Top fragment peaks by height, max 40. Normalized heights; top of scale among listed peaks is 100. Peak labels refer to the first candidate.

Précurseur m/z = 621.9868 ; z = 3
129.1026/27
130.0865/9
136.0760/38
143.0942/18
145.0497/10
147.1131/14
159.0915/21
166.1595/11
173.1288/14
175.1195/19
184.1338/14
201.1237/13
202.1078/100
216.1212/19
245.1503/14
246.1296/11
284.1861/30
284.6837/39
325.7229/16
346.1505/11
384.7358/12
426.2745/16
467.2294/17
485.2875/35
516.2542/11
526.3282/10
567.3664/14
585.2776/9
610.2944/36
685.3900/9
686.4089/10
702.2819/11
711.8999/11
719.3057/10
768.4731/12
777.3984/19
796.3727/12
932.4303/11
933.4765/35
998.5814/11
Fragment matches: y1-H2O = 129.10, y1-NH3 = 130.09, imm(Y) = 136.08, y1 = 147.11, b7-NH3 = 702.28, b7 = 719.31, y7 = 777.40, y9 = 933.48
Candidate: YGANNAQIVGVSVDSIEK, probability 60%

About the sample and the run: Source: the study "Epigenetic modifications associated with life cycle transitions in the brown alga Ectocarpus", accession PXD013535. Species of origin: Ectocarpus siliculosus. Sample conditions: strain: Ec32; material: histones from isolated nuclei; extract: acid-extracted histones, SDS-PAGE gel band, protease digest. The proteins underwent trypsin digestion. Note that the data were acquired on Q Exactive HF-X with HCD fragmentation.